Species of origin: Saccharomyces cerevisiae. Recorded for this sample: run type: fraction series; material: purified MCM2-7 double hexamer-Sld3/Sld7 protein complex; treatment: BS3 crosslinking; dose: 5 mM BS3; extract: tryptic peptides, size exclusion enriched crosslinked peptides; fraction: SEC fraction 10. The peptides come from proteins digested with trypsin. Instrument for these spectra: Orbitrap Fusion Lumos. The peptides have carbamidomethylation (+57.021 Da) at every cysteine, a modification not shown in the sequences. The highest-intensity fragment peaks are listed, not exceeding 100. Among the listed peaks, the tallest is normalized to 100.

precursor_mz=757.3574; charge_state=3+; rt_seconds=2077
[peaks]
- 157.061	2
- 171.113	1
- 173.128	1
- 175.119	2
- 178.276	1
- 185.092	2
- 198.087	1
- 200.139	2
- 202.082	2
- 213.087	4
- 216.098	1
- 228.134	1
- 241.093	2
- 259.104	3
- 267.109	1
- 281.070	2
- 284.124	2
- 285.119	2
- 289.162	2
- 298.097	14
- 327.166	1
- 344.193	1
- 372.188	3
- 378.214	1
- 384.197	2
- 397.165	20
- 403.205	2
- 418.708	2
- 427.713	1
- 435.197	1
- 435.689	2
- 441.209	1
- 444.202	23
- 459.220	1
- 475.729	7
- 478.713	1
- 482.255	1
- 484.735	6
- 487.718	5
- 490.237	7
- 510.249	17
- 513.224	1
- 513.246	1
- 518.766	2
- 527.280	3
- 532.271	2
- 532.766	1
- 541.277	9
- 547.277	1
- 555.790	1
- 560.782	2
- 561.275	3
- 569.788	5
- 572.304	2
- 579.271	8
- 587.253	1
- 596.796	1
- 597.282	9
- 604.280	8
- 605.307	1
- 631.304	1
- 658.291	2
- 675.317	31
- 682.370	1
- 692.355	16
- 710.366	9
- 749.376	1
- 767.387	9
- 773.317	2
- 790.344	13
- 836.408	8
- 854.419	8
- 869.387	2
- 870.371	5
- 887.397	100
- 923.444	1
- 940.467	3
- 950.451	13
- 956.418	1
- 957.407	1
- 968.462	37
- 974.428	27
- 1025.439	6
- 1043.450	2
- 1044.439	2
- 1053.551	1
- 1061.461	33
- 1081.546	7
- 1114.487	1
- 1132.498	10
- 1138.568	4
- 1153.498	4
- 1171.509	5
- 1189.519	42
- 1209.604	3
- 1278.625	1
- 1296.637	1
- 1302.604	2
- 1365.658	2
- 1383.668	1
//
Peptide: CHVISIGSNIGASSPDANSNNR
Confidence: 90%
Could also be: HCVISIGSNIGASSPDANSNNR - 5%
Two adjacent residues could be the other way round.
Calculated mass: 2269.0506 Da
Intensity explained: 94%
Source protein: DNA replication licensing factor MCM6 (MCM6, P53091)
Protein positions: 457-478
Species: Saccharomyces cerevisiae
Measured neutral mass: 2269.050 Da
Peptide ends: one end was not made by the enzyme
Residues the ladder does not order: C1-H2
Interpreted peaks (best match):
171.113  internal-IG
175.119  y1
185.092  internal-SP
198.087  internal-GAS-18
200.139  internal-NI-28
202.082  internal-SN
213.087  internal-PD
216.098  internal-GAS
228.134  internal-NI
241.093  internal-GSN-18
259.104  internal-GSN
284.124  internal-PDA
289.162  y2
298.097  b2
372.188  internal-IGSN
384.197  b7^2+
397.165  b3
403.205  y3
418.708  b8-18^2+
427.713  b8^2+
435.197  y8-18^2+
435.689  y8-17^2+
444.202  y8^2+
475.729  b9-18^2+
478.713  y9-18^2+
482.255  a4
484.735  b9^2+
487.718  y9^2+
490.237  y4
510.249  b4
532.271  b10-18^2+
532.766  b10-17^2+
541.277  b10^2+
560.782  b11-18^2+
561.275  b11-17^2+
569.788  b11^2+
579.271  b5-18
587.253  y5-17
596.796  b12-17^2+
597.282  b5
604.280  y5
605.307  b12^2+
658.291  y6-17
675.317  y6
682.370  a6
692.355  b6-18
710.366  b6
749.376  b7-18
767.387  b7
773.317  y7-17
790.344  y7
836.408  b8-18
854.419  b8
869.387  y8-18
870.371  y8-17
887.397  y8
940.467  a9
950.451  b9-18
956.418  y9-18
957.407  y9-17
968.462  b9
974.428  y9
1043.450  y10-18
1044.439  y10-17
1053.551  a10
1061.461  y10
1081.546  b10
1114.487  y11-18
1132.498  y11
1138.568  b11
1171.509  y12-18
1189.519  y12
1209.604  b12
1278.625  b13-18
1296.637  b13
1302.604  y13
1365.658  b14-18
1383.668  b14